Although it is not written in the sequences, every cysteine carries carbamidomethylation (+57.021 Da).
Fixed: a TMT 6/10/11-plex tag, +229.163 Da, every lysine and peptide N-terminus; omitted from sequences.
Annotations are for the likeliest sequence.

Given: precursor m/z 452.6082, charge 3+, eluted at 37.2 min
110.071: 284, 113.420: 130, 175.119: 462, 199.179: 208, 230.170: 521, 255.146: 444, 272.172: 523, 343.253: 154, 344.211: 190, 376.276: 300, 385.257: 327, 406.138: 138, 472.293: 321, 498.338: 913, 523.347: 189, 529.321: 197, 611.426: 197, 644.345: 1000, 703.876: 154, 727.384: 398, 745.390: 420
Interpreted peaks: y1 175.119, cleaved tag 230.170, y2-17 255.146, y2 272.172, b1 343.253, y3 385.257, b2 472.293, y4 498.338, b3 529.321, y5 611.426, b4 644.345, b5-18 727.384, b5 745.390
Candidate: LEGDTLIIPR
Estimated confidence: 0.99
Modifications: only the fixed ones | Precursor error: +0.3 ppm | Matched intensity: 79% | Backbone bonds with an ion: 9 of 9 | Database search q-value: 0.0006 | Protein match: Basement membrane-specific heparan sulfate proteoglycan core protein (HSPG2, P98160) | Residues: 3258-3267 | Order taken from the database: none

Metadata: Organism: Homo sapiens. Sample conditions: material: vitreous humor. Digested with trypsin. Which instrument and fragmentation? Orbitrap Exploris 480 and HCD.